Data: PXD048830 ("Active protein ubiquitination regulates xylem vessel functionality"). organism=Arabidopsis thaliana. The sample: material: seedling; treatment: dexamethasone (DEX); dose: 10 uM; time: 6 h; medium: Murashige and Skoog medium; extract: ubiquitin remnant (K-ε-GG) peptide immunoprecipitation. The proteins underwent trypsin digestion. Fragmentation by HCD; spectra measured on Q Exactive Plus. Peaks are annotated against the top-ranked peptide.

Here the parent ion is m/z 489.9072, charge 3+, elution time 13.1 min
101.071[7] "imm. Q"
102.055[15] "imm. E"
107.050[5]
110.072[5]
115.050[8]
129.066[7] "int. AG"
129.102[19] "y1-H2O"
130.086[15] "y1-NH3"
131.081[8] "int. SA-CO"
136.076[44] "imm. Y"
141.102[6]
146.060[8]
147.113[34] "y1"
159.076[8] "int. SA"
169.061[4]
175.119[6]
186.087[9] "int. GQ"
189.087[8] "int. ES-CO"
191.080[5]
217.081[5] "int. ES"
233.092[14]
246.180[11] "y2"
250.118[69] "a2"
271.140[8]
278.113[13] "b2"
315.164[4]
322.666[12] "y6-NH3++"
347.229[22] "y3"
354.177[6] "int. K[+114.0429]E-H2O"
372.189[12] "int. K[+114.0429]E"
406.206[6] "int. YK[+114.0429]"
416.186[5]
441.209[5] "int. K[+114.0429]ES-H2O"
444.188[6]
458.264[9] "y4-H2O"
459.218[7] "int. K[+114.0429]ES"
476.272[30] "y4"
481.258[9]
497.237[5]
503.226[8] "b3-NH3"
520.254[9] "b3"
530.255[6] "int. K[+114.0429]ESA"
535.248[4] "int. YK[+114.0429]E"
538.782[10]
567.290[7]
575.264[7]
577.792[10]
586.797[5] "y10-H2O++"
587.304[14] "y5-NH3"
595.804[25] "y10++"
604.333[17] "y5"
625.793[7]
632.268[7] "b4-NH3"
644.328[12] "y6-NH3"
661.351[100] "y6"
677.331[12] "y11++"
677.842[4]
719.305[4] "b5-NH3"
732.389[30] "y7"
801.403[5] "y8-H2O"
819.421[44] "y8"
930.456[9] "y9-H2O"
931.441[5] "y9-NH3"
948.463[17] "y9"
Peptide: NYK[+114.0429]ESAGQETVK
P(correct): 99%
Molecular formula: C61H98N18O24
Bond coverage: 11 of 11
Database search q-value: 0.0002
Protein: Proteasome subunit alpha type-7-A (PAD1, P30186)